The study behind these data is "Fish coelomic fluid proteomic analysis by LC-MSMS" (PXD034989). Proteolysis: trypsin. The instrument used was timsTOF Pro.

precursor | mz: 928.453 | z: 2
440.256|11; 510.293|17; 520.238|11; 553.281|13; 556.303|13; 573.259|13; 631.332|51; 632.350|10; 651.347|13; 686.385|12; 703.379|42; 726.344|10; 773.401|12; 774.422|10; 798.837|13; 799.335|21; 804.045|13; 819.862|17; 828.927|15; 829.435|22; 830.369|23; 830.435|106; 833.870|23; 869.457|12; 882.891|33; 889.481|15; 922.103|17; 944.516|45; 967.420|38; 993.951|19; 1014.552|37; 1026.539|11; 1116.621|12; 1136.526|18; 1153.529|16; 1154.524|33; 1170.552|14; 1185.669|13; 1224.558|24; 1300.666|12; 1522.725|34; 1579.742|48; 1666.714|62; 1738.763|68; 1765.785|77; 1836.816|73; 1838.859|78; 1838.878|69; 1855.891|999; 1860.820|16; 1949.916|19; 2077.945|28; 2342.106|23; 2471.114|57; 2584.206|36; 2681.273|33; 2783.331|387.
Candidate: YLGANLASVHSYEEFR (90%)
PTMs: none
Elemental formula: C84H122N22O26
Calculated mass: 1854.8901 Da
Intensity explained: 43%
Precursor neutral mass: 1854.891 Da
Order taken from the database: Y1-L2, N5-L6, S8-V9, S11-R16
Assigned peaks: {"830.369": "y6", "967.420": "y7", "1153.529": "y9", "1224.558": "y10", "726.344": "y12(2+)", "1522.725": "y13", "1579.742": "y14", "632.350": "b6", "703.379": "b7", "889.481": "b9", "1026.539": "b10", "1855.891": "prec"}